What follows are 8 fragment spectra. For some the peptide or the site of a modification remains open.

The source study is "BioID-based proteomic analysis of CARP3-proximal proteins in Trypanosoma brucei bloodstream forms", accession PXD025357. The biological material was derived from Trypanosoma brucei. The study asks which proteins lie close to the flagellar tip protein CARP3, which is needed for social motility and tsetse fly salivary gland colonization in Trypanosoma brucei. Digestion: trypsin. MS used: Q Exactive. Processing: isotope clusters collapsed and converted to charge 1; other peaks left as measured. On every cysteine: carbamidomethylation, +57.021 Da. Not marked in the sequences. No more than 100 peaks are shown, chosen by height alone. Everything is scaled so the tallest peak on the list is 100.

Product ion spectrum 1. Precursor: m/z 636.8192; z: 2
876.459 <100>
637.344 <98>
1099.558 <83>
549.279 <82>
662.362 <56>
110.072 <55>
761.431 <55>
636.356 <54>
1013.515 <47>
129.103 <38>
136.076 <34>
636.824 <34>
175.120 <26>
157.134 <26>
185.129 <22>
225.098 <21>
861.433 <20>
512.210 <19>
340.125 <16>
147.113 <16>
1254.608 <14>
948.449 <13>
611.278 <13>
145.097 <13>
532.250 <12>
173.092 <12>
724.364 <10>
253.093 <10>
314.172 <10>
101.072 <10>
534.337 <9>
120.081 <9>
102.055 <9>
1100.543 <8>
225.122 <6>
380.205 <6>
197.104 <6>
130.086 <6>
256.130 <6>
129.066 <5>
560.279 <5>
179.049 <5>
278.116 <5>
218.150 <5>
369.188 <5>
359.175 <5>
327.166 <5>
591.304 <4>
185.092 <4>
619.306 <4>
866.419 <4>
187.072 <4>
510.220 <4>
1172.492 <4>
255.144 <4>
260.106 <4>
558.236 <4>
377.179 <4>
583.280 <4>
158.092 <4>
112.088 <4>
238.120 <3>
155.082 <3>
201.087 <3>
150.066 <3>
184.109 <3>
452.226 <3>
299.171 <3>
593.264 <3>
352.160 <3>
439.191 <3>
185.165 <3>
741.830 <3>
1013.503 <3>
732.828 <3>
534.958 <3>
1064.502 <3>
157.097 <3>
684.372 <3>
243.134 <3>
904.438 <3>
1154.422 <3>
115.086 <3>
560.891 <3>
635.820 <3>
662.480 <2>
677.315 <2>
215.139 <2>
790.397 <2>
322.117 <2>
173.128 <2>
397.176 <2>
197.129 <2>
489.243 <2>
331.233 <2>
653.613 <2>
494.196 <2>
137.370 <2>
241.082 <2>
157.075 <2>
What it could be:
1. TASHDVLPGYGR | confident, 99%
Modified residues: none
Elemental formula: C55H85N17O18
Organism: Trypanosoma brucei
Order not fixed by the main ion series: T1-A2, G9-G11
Ions assigned:
Imm-H	110.072
Imm-R-NH3	112.088
Imm-Y	136.076
a2	145.097
b2-H2O	155.082
y1-NH3	158.092
b2	173.092
y1	175.120
internal SH-CO	197.104
internal SH	225.098
internal HD	253.093
internal GYG	278.116
internal SHD-H2O	322.117
internal SHD	340.125
internal HDV	352.160
internal SHDV	439.191
y4	452.226
b5-H2O	494.196
b5	512.210
y5-NH3	532.250
y5	549.279
a6	583.280
b6-H2O	593.264
b6	611.278
precursor^2+	636.824
y6	662.362
b7	724.364
y7	761.431
y8	876.459
y9	1013.515
y10	1100.543

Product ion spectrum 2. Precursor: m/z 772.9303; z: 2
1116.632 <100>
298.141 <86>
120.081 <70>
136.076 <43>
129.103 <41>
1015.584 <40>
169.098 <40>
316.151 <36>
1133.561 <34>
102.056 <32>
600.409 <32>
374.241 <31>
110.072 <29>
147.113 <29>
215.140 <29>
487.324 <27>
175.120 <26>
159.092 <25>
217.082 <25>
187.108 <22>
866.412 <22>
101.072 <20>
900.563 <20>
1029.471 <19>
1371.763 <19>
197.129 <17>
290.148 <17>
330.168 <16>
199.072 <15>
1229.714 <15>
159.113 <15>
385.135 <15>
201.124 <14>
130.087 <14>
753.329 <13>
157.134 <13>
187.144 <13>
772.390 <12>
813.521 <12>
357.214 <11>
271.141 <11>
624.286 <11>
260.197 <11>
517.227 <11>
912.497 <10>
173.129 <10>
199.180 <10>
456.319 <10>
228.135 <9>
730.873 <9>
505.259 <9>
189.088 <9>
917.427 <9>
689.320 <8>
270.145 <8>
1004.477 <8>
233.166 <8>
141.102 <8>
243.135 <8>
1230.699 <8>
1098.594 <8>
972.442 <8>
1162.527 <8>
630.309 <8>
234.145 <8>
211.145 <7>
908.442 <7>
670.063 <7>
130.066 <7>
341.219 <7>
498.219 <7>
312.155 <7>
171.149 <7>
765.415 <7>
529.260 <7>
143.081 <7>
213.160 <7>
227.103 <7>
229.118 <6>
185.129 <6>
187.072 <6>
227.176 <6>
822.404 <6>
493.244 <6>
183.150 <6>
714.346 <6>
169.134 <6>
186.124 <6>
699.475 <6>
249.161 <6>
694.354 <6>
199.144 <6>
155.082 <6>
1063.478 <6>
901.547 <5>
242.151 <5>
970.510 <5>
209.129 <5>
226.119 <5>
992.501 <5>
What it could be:
1. VSEITDSNVLLNLK | confident, 99%
Modified residues: none
Elemental formula: C67H117N17O24
Organism: Trypanosoma brucei
Order not fixed by the main ion series: V1-S2, D6-S7
Ions assigned:
Imm-E	102.056
y1-H2O	129.103
y1-NH3	130.087
y1	147.113
a2	159.113
b2-H2O	169.098
b2	187.108
y2	260.197
b3-H2O	298.141
internal SEI-H2O	312.155
b3	316.151
internal SEI	330.168
internal LLN	341.219
y3-NH3	357.214
y3	374.241
y4	487.324
y5	600.409
y6	699.475
y7	813.521
y9	1015.584
y10	1116.632
y11	1229.714

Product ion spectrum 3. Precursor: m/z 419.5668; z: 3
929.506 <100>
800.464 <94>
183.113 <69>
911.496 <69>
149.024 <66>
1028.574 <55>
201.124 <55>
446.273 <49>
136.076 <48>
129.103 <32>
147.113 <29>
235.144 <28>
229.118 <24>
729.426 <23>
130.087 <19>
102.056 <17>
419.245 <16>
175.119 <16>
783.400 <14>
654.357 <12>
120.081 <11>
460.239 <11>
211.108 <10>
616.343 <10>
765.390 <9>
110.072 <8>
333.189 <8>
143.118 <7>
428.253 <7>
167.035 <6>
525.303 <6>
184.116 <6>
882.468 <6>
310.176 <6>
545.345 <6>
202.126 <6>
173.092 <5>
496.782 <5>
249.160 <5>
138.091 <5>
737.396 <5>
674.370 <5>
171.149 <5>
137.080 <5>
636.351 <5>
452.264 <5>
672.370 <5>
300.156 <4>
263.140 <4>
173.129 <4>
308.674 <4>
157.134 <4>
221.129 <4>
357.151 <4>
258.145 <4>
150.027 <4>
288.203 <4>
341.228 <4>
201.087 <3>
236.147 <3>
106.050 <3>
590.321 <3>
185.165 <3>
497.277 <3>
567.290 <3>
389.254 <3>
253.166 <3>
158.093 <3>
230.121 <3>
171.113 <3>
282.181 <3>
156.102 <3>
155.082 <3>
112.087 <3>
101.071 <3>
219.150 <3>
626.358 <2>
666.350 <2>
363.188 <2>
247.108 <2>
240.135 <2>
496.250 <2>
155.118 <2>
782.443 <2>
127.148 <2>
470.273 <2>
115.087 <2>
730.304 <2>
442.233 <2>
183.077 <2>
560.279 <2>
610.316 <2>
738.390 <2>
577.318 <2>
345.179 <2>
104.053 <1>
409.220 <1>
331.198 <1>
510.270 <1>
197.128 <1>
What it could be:
1. EVVEAIRPSEK | confident, 99%
Modified residues: none
Elemental formula: C54H93N15O19
Organism: Trypanosoma brucei
Order not fixed by the main ion series: E1-V2, S9-E10
Ions assigned:
a1	102.056
Imm-R-NH3	112.087
y1-H2O	129.103
y1-NH3	130.087
y1	147.113
y3-H2O^2+	173.092
internal EA-H2O	183.077
internal EA	201.087
a2	201.124
a2 13C	202.126
b2-H2O	211.108
b2	229.118
b2 13C	230.121
y2-H2O	258.145
internal VEA	300.156
y5^2+	308.674
b3-H2O	310.176
internal AIR	341.228
y3-H2O	345.179
y3	363.188
y4-H2O	442.233
y4	460.239
internal EAIR	470.273
y5	616.343
y6	729.426
y7	800.464
y8-H2O	911.496
y8	929.506
y9	1028.574

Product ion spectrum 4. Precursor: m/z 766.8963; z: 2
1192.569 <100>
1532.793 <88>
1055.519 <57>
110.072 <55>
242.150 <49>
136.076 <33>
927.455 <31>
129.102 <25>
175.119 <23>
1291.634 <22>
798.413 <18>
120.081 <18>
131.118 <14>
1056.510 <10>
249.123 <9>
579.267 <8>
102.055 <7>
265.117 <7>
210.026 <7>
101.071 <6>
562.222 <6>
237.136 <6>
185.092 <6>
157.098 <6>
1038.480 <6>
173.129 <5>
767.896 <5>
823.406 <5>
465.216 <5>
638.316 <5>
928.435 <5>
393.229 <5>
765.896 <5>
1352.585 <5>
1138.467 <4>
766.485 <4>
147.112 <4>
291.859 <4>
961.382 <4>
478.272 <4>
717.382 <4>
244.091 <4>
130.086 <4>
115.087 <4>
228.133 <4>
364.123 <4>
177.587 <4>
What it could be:
1. LQVHQEYLEAFR | confident, 99%
Modified residues: none
Elemental formula: C70H105N19O20
Order not fixed by the main ion series: L1-Q2, Y7-E9, A10-F11
Ions assigned:
Imm-Q	101.071
Imm-E	102.055
Imm-H	110.072
Imm-F	120.081
Imm-Y	136.076
y1	175.119
internal QV	228.133
internal VH	237.136
b2	242.150
y3	393.229
b4	478.272
y6	798.413
y7	927.455
y8-NH3	1038.480
y8	1055.519
y9	1192.569
y10	1291.634
precursor	1532.793

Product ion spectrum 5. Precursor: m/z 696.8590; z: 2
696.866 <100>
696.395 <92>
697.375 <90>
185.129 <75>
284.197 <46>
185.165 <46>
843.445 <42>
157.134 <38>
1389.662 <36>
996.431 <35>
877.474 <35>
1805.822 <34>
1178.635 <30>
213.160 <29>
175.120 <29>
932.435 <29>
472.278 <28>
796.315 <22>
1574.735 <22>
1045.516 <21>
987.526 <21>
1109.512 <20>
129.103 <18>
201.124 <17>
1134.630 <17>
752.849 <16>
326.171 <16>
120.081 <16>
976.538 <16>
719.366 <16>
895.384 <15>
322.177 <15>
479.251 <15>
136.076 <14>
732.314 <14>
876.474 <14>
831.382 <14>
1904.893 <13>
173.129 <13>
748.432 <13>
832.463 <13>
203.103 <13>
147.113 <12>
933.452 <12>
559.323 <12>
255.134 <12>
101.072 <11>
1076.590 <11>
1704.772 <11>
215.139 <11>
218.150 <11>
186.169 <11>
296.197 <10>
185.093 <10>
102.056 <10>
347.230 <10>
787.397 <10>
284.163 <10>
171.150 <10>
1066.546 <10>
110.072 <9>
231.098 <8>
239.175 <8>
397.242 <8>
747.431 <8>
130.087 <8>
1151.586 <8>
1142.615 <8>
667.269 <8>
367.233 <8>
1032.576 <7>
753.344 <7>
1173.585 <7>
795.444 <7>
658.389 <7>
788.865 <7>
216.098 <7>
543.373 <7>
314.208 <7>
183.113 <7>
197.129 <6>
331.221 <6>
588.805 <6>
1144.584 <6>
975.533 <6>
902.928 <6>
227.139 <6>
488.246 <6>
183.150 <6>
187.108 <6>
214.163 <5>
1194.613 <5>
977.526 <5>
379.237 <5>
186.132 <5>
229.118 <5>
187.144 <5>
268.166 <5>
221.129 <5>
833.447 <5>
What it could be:
1. ALVITVEDETM(+15.99)R | fairly confident, 90%
Modified residues: oxidation on M11
Elemental formula: C58H101N15O22S
Organism: Trypanosoma brucei
Order not fixed by the main ion series: A1-L2, D8-M11
Ions assigned:
Imm-E	102.056
a2	157.134
y1	175.120
b2	185.129
b2 13C	186.132
b3	284.197
internal VIT-H2O	296.197
internal VIT	314.208
y4-CH4SO	488.246
y5	667.269
y6-CH4SO	732.314
y6	796.315
y7-CH4SO	831.382
y7	895.384
y8-CH4SO	932.435
y8	996.431
y9-CH4SO	1045.516
y9	1109.512
y10-CH4SO	1144.584

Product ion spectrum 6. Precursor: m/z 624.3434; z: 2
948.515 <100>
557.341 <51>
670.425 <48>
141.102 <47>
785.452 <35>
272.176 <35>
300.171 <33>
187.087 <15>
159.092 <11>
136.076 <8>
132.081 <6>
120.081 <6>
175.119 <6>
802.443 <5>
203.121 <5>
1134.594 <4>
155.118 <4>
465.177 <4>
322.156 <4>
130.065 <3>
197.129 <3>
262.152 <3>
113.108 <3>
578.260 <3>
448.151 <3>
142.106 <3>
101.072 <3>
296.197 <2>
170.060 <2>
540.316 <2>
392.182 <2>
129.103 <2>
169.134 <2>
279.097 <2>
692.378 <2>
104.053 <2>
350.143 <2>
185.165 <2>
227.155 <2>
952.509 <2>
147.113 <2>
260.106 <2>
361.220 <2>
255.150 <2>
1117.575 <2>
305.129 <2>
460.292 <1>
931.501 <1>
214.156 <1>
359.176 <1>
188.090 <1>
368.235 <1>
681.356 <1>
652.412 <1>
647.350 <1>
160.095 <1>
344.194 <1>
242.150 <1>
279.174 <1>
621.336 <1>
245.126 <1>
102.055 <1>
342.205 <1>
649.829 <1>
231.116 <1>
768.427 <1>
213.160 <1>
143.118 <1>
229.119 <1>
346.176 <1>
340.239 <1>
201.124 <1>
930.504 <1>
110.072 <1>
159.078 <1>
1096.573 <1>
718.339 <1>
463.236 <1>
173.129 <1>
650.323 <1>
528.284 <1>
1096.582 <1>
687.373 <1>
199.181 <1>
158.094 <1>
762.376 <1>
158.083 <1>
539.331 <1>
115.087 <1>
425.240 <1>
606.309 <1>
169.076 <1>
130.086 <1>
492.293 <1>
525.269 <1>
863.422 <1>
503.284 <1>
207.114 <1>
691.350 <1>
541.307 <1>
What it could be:
1. LWYDLPVVSR | confident, 99%
Modified residues: none
Elemental formula: C60H90N14O15
Organism: Trypanosoma brucei
Order not fixed by the main ion series: none
Ions assigned:
Imm-Y	136.076
y1-NH3	158.094
Imm-W	159.092
Imm-W 13C	160.095
internal PV-CO	169.134
y1	175.119
internal PV	197.129
internal DL-CO	201.124
internal DL	229.119
y2-NH3	245.126
y2	262.152
a2	272.176
internal YD	279.097
y5^2+	279.174
internal PVV	296.197
b2	300.171
y3-NH3	344.194
y3	361.220
internal YDL	392.182
internal DLPV	425.240
y4	460.292
b3	463.236
internal WYD	465.177
y5-H2O	539.331
y5-NH3	540.316
y5	557.341
b4	578.260
y6-H2O	652.412
y6	670.425
b5	691.350
y7-NH3	768.427
y7	785.452
y8-H2O	930.504
y8	948.515
y9-NH3	1117.575
y9	1134.594

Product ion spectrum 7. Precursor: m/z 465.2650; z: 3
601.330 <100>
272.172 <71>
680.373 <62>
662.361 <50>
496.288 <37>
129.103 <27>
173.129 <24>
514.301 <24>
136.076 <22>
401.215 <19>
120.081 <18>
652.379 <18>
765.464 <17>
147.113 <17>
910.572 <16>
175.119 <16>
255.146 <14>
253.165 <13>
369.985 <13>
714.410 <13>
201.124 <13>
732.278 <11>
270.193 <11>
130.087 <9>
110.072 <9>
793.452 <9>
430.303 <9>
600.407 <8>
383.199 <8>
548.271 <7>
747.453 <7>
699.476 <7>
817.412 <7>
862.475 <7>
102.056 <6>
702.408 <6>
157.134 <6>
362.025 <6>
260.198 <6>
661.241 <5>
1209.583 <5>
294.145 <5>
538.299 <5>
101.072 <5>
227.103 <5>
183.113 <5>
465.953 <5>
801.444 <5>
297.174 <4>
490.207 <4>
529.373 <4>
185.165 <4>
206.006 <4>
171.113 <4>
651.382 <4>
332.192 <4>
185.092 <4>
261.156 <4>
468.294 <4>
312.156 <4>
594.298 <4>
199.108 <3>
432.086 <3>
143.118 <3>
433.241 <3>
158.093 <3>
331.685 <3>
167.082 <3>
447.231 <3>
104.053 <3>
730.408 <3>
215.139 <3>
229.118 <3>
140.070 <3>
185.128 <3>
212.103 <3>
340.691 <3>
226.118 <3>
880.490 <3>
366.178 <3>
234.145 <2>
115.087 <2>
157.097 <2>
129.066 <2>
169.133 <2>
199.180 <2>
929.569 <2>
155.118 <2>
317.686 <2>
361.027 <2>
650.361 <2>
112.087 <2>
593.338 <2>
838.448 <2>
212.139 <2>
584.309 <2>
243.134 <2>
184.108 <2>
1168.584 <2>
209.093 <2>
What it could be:
1. QLKESKSFWIK | leaning, 80%
Ions assigned:
a1	101.072
Imm-E	102.056
Imm-F	120.081
y1-H2O	129.103
y1-NH3	130.087
y1	147.113
y2	260.198
y4^2+	297.174
y5-H2O^2+	331.685
y5^2+	340.691
y4	593.338
y5-H2O	662.361
y5	680.373
b6	714.410
b7	801.444

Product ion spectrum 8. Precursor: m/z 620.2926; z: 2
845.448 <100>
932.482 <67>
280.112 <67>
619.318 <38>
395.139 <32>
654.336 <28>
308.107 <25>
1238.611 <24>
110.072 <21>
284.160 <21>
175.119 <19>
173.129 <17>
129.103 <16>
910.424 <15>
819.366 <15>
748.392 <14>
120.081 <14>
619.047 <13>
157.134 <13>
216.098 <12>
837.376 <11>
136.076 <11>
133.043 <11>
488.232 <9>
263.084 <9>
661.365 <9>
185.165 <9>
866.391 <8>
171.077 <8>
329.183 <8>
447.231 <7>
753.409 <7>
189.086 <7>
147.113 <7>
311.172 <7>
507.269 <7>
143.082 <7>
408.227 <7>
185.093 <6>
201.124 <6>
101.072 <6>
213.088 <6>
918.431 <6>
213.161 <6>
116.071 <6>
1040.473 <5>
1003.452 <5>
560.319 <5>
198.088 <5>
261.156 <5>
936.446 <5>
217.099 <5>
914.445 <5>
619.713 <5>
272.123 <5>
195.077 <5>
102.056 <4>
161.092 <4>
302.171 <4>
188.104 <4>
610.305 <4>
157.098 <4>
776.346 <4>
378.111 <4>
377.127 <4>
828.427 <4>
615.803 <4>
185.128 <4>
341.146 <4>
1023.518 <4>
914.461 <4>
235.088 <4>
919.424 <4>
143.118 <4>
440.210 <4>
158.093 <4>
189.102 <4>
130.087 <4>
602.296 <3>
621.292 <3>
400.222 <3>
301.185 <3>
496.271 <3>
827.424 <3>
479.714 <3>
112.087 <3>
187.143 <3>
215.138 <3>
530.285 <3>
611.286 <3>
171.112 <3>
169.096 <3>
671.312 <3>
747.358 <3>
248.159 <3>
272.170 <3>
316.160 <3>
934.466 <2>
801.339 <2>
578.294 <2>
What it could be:
1. CFSPSTINTGR | confident, 99%
Modified residues: only the fixed ones
Elemental formula: C51H82N16O18S
Organism: Trypanosoma brucei
Order not fixed by the main ion series: C1-F2, N8-G10
Ions assigned:
Imm-R-NH3	112.087
Imm-F	120.081
a1	133.043
internal SP-CO	157.098
y1-NH3	158.093
internal ST-CO	161.092
internal ST-H2O	171.077
y1	175.119
internal SP	185.093
internal TI-CO	187.143
internal NT-CO	188.104
internal ST	189.086
internal NT-H2O	198.088
internal TI	215.138
internal NT	216.098
internal SPS	272.123
a2	280.112
internal STI-H2O	284.160
internal STI	302.171
b2	308.107
internal TIN-H2O	311.172
y3-NH3	316.160
internal TIN	329.183
b3-H2O	377.127
b3	395.139
y4	447.231
y5	560.319
precursor-H2O^2+	611.286
y6	661.365
y7	748.392
y8-NH3	828.427
y8	845.448
y9	932.482